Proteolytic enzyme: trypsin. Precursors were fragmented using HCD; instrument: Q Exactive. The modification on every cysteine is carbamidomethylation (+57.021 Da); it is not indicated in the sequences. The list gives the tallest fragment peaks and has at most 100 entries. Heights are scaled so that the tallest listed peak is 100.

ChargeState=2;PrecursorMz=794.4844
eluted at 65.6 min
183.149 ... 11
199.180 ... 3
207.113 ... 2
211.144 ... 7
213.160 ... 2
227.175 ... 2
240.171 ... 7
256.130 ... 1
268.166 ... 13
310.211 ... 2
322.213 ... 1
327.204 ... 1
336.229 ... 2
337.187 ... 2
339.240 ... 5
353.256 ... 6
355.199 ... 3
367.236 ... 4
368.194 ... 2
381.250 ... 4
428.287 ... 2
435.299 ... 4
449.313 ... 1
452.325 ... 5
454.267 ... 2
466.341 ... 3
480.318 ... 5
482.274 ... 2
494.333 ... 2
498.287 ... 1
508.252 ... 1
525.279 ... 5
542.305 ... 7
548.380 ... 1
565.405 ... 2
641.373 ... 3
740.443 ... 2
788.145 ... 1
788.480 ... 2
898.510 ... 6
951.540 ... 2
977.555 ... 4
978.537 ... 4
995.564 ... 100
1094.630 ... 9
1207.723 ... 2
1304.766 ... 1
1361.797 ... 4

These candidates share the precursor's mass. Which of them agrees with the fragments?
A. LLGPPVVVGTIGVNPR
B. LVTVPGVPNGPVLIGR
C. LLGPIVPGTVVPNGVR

It's C: LLGPIVPGTVVPNGVR.

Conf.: 99%
Identified fragments:
internal-PI-CO 183.149
a(2) 199.180
internal-PI 211.144
internal-IV 213.160
b(2) 227.175
internal-PGT 256.130
internal-LGP 268.166
internal-PIV 310.211
a(4) 353.256
internal-VPGT 355.199
internal-GPIV 367.236
internal-VPNG 368.194
b(4) 381.250
internal-PGTVV 454.267
a(5) 466.341
b(5) 494.333
y(10)^2+ 498.287
y(5)-NH3 525.279
y(5) 542.305
y(6) 641.373
y(7) 740.443
y(9) 898.510
y(10)-H2O 977.555
y(10)-NH3 978.537
y(10) 995.564
y(11) 1094.630
y(12) 1207.723
y(13) 1304.766
y(14) 1361.797